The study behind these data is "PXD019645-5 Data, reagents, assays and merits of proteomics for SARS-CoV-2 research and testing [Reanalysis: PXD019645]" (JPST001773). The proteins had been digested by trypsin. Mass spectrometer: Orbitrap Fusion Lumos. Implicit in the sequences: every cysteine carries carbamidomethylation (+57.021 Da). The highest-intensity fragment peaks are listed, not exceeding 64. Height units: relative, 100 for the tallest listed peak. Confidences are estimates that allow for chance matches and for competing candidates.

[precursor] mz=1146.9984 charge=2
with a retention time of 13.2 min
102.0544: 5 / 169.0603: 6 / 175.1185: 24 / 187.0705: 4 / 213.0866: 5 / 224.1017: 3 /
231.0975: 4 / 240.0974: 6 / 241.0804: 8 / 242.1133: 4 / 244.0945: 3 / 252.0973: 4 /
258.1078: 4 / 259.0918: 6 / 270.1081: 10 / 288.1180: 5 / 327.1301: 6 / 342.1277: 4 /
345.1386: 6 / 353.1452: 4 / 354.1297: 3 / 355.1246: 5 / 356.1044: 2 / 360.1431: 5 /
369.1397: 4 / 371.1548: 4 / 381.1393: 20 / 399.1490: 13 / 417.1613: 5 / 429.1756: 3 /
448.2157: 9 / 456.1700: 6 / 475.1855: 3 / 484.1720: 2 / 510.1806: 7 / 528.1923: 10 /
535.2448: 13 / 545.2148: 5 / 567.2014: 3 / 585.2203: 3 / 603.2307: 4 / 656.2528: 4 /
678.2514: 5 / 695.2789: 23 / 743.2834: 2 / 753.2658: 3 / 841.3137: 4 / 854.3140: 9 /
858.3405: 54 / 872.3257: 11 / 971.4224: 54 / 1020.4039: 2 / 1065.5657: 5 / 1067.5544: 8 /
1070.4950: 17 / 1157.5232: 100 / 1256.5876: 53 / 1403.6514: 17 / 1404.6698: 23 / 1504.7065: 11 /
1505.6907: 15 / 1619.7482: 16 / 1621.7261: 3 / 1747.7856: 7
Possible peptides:
1. EGTEEQDTFVSVIYCSGTDR | 99%
Modified residues: only the fixed ones
Elemental formula: C95H145N25O39S
Calculated monoisotopic mass: 2291.9852 Da
Intensity explained: 76%
Bonds covered: 16 of 19
Precursor neutral mass: 2291.982 Da
Order taken from the database: E1-G2, G17-D19
Identified fragments:
175.12: y1 +R
448.22: y4 +GTD
535.24: y5 +S
695.28: y6 +C
858.34: y7 +Y
971.42: y8 +I
1070.50: y9 +V
1157.52: y10 +S
1256.59: y11 +V
1403.65: y12 +F
1504.71: y13 +T
1619.75: y14 +D
1747.79: y15 +Q
187.07: b2 +EG
288.12: b3 +T
417.16: b4 +E
678.25: y6-NH3
841.31: y7-NH3
169.06: b2-H2O
270.11: b3-H2O
399.15: b4-H2O
528.19: b5-H2O
656.25: b6-H2O
872.33: b8-H2O
102.05: a1
213.09: internal TE-H2O
231.10: internal TE
240.10: internal EQ-H2O
241.08: internal EE-H2O
244.09: internal QD
258.11: internal EQ
259.09: internal EE
327.13: internal QDT-H2O
345.14: internal QDT